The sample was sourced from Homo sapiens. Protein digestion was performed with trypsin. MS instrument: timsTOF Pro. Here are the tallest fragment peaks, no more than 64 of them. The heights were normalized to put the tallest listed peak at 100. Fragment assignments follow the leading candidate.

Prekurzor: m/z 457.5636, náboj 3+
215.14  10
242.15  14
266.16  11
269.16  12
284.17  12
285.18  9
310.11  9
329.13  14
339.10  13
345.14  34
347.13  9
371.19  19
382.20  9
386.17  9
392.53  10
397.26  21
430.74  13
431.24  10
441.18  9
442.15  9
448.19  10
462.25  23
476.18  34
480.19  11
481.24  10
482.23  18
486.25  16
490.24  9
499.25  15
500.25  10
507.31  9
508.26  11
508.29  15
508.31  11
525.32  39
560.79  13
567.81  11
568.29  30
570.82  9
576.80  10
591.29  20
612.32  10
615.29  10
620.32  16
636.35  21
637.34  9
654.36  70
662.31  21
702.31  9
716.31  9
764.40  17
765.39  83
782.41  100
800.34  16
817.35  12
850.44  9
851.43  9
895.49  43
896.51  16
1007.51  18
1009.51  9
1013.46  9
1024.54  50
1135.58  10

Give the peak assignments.
782.41 y6, 765.39 y6-NH3, 654.36 y5, 1024.54 y8, 895.49 y7, 525.32 y4, 345.14 int(SQE), 476.18 b4, 568.29 y9-NH3++, 636.35 y5-H2O, 397.26 y3, 371.19 int(QEI), 1007.51 y8-NH3, 764.40 y6-H2O, 620.32 y10++, 508.29 y4-NH3, 499.25 int(QEIQ), 242.15 int(IQ), 329.13 b3-H2O, 284.17 y2, 266.16 y2-H2O, 567.81 y9-H2O++, 1135.58 y9-NH3, 576.80 y9++, 448.19 a4, 507.31 y4-H2O, 347.13 b3, 637.34 y5-NH3, 386.17 int(QEQ)

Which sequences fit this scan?
1) MSQEIQEQLHK (0.99)

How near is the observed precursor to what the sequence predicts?
Since the calculated m/z is 457.5626, the error works out to +2.2 ppm.

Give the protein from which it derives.
Cytoplasmic dynein 1 heavy chain 1 (DYNC1H1, Q14204), residues 3256 to 3266.